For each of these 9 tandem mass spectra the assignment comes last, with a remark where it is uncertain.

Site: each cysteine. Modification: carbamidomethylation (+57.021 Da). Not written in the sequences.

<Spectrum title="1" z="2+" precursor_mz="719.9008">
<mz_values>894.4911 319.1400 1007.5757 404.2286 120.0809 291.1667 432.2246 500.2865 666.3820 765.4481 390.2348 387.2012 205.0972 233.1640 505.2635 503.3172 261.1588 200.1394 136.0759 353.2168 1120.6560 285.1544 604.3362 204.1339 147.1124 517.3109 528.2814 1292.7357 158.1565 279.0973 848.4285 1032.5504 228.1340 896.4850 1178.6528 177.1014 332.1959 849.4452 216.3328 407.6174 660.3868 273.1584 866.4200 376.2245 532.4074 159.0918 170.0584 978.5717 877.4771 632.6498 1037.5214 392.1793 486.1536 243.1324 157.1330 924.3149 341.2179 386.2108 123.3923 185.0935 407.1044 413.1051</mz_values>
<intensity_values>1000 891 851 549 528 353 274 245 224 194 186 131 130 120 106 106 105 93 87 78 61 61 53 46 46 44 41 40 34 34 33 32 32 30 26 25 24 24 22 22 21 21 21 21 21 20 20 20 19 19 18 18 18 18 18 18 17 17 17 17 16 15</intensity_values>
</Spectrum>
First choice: FGNLIEVYLVSGK
Confidence in the match: confident
Also possible: none in contention
Mods: none | Elemental formula: C68H107N15O19 | Matched intensity: 81%
Assigned peaks: imm(F) 120.0809, imm(Y) 136.0759, y1+ 147.1124, a2+ 177.1014, int NL-CO 200.1394, y2+ 204.1339, b2+ 205.0972, int NL 228.1340, int IE 243.1324, y3-H2O+ 273.1584, int GNL 285.1544, y3+ 291.1667, b3+ 319.1400, int NLI 341.2179, int VYL 376.2245, y4+ 390.2348, int EVY 392.1793, a4+ 404.2286, b4+ 432.2246, y5+ 503.3172, int IEVY 505.2635, b5-NH3+ 528.2814, y6+ 666.3820, y7+ 765.4481, y8+ 894.4911, y9+ 1007.5757, y10+ 1120.6560

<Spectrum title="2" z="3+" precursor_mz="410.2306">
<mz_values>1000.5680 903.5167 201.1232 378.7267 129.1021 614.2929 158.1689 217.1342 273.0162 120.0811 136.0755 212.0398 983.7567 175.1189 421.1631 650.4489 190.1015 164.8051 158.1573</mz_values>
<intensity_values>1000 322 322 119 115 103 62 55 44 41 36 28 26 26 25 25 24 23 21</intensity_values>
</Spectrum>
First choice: DLPFSRPQLR
Confidence in the match: fairly confident
Also possible: none in contention
Mods: none | Elemental formula: C55H89N17O15 | Matched intensity: 76%
Assigned peaks: imm(F) 120.0811, y1+ 175.1189, a2+ 201.1232, y6++ 378.7267, y7+ 903.5167, y8+ 1000.5680

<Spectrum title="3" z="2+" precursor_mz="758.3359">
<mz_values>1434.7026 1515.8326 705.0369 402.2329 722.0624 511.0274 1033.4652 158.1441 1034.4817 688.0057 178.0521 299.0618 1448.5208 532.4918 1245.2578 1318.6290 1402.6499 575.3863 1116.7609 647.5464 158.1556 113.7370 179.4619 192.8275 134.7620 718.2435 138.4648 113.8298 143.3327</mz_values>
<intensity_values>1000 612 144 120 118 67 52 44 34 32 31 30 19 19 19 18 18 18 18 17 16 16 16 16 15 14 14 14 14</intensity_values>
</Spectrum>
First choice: [Gln->pyro-Glu]-QAVNSKM[Oxidation]FEM[Oxidation]GMK
Confidence in the match: doubtful
Also possible: [Gln->pyro-Glu]-QAVNSKM[Oxidation]FEMGM[Oxidation]K, doubtful; [Gln->pyro-Glu]-QAVNSKMFEM[Oxidation]GM[Oxidation]K, doubtful
Assigned peaks, taking the likeliest candidate: y8+ 1033.4652, b9+ 1034.4817

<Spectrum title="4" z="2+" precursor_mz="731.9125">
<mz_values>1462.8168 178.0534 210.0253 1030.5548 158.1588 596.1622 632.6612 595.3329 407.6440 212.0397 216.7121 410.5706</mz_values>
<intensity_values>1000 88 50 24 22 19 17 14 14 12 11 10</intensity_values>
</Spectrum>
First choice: YLRPPNTSLFVR
Confidence in the match: tentative
Also possible: none in contention
Assigned peaks: b10++ 595.3329, y9+ 1030.5548, prec+ 1462.8168

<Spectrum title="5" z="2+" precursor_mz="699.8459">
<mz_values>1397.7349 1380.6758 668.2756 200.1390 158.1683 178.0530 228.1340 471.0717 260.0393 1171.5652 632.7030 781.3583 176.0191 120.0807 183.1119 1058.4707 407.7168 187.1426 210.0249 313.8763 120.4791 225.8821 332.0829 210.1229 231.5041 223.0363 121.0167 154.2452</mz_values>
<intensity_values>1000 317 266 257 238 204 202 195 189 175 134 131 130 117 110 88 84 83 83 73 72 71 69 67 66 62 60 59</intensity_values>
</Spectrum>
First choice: QVLNYLGECFR
Confidence in the match: fairly confident
Also possible: none in contention
Mods: only the fixed ones | Elemental formula: C62H95N17O18S | Matched intensity: 28%
Assigned peaks: imm(F) 120.0807, a2+ 200.1390, b2-H2O+ 210.1229, b2+ 228.1340, y5+ 668.2756, y6+ 781.3583, y8+ 1058.4707, y9+ 1171.5652

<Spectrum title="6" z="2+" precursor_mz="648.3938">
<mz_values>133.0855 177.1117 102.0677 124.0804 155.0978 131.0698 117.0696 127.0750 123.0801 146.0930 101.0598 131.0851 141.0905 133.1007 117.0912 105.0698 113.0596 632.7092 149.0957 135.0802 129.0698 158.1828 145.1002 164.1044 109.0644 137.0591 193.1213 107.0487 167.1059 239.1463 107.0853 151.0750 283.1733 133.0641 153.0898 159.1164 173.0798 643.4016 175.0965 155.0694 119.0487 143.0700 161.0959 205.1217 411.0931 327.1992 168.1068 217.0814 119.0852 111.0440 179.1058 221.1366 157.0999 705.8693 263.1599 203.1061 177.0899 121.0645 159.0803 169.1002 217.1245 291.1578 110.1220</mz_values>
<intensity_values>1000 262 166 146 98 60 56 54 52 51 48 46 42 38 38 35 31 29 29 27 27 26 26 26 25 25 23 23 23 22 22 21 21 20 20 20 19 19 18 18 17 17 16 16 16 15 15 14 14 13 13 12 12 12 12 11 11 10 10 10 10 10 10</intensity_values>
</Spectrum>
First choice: GVAVRARPWRK
Confidence in the match: tentative
Also possible: none in contention
Assigned peaks: b2+ 157.0999, b4+ 327.1992

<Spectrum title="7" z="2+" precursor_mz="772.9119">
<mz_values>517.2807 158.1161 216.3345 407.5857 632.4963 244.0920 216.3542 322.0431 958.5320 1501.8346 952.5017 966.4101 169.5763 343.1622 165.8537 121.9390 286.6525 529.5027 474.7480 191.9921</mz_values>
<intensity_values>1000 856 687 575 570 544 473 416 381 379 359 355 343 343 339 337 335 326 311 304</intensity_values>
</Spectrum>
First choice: ENVIMSQILPCIK
Confidence in the match: fairly confident
Also possible: none in contention
Mods: only the fixed ones | Elemental formula: C67H117N17O20S2 | Matched intensity: 25%
Assigned peaks: b2+ 244.0920, b3+ 343.1622, y4+ 517.2807, y8+ 958.5320

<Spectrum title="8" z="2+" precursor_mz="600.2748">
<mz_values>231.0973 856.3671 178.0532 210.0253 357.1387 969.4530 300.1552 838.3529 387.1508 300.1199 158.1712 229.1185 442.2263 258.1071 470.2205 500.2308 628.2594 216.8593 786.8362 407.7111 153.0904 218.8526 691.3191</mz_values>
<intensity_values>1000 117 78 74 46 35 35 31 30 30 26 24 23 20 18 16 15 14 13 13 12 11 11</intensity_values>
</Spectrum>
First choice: IDAAEGPSDIPD
Confidence in the match: fairly confident
Also possible: none in contention
Mods: none | Elemental formula: C50H78N12O22 | Matched intensity: 82%
Assigned peaks: b2+ 229.1185, y2+ 231.0973, int DAA 258.1071, int PSD 300.1199, b3+ 300.1552, int GPSD 357.1387, int DAAE 387.1508, b5+ 500.2308, b9-H2O+ 838.3529, b9+ 856.3671, b10+ 969.4530

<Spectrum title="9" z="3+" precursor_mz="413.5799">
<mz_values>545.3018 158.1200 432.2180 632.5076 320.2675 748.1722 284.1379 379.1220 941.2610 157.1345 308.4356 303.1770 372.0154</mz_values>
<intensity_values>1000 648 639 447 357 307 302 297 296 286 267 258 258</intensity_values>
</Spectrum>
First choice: ALLPWLLEQR
Confidence in the match: fairly confident
Also possible: none in contention
Mods: none | Elemental formula: C59H95N15O14 | Matched intensity: 46%
Assigned peaks: a2+ 157.1345, int PW 284.1379, y2+ 303.1770, y3+ 432.2180, y4+ 545.3018

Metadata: This sample is of Homo sapiens origin. The digesting enzyme was trypsin. Source instrument: Q Exactive. Processing: isotope clusters collapsed and converted to charge 1; other peaks left as measured.